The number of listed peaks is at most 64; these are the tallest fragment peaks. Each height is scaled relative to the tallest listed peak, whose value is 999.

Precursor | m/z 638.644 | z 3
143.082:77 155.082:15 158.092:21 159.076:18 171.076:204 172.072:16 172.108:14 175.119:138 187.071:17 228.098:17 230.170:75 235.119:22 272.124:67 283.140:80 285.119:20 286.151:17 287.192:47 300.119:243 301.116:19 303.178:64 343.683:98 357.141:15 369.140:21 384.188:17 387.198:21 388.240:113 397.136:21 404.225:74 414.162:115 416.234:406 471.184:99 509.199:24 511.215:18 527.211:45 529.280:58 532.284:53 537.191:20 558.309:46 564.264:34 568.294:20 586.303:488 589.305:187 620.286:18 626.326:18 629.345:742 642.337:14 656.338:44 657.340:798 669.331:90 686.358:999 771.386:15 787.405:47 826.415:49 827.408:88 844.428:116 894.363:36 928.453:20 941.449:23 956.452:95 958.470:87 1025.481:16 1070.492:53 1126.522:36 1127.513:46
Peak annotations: internal P[Oxidation]G-28 = 143.082, internal PG = 155.082, y1-17 = 158.092, internal GT = 159.076, internal P[Oxidation]G = 171.076, internal NG = 172.072, y1 = 175.119, internal GE = 187.071, cleaved tag = 230.170, internal PGQ = 283.140, y3-17 = 286.151, b1 = 287.192, internal EP[Oxidation]G = 300.119, internal GEN = 301.116, y3 = 303.178, y7(2+) = 343.683, internal TPGQ = 384.188, y4-17 = 387.198, a2 = 388.240, y4 = 404.225, internal P[Oxidation]GEN = 414.162, b2 = 416.234, internal P[Oxidation]GENG = 471.184, b3 = 529.280, y5 = 532.284, a4 = 558.309, b4-18 = 568.294, b4 = 586.303, y6 = 589.305, y13-18(2+) = 620.286, a5 = 629.345, b5 = 657.340, y7-17 = 669.331, y7 = 686.358, y8 = 787.405, y9-18 = 826.415, b7 = 827.408, y9 = 844.428, a8 = 928.453, y10-17 = 941.449, b8 = 956.452, y10 = 958.470, b9 = 1070.492, y12-18 = 1126.522, b10 = 1127.513
Leading candidate: [TMT6plex]-GEP[Oxidation]GAP[Oxidation]GENGTPGQTGAR (more likely than not)

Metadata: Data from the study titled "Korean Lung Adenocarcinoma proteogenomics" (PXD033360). The sample under study is from Homo sapiens. Experimental condition: material: lung tissue; clinical group: never-smoker lung adenocarcinoma without EGFR or ALK alteration; extract: tryptic peptides, high-pH reversed-phase fraction, global proteome; fraction: 21. The proteins underwent trypsin digestion. Spectra were recorded on Q Exactive using HCD fragmentation.